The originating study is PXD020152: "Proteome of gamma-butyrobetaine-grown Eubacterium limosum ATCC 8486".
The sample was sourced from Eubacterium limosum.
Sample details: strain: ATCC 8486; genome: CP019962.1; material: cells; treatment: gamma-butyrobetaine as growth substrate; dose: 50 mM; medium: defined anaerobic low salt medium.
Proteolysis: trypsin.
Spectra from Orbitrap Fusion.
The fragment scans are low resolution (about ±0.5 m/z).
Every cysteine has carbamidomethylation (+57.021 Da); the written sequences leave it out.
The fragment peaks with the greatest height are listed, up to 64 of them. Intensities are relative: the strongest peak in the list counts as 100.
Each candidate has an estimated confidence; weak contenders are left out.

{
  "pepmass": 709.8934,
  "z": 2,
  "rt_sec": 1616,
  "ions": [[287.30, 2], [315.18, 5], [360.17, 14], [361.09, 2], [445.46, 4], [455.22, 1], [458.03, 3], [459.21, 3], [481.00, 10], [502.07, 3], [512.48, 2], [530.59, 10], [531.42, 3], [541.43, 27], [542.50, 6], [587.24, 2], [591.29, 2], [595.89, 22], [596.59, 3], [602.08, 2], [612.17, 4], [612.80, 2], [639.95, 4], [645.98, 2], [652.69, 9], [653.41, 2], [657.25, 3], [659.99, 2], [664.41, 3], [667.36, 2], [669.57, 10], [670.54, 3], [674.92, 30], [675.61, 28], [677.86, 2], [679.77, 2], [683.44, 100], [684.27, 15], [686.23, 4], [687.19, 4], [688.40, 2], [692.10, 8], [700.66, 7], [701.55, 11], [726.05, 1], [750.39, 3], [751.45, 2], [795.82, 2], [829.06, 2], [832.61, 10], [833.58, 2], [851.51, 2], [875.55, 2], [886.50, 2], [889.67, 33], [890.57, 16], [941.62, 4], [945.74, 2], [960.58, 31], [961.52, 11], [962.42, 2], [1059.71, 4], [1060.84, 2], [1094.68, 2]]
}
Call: DIMVAGYKPAVVR
Estimated probability: 99%
PTMs: none; Elemental formula: C64H107N17O17S; Calculated monoisotopic mass: 1417.7752 Da; Mass error: -2.0 ppm; Intensity explained: 45%; Bond coverage: 8 of 12; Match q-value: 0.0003; Order taken from the database: P9-R13
Fragment assignments: 360.17 b3 | 361.09 b3 M+1 | 445.46 y8++ | 481.00 y9++ | 530.59 y10++ | 541.43 y5 | 542.50 y5 M+1 | 595.89 y11++ | 652.69 y12++ | 669.57 y6 | 670.54 y6 M+1 | 750.39 b7 | 751.45 b7 M+1 | 832.61 y7 | 833.58 y7 M+1 | 889.67 y8 | 890.57 y8 M+1 | 960.58 y9 | 961.52 y9 M+1 | 1059.71 y10 | 1060.84 y10 M+1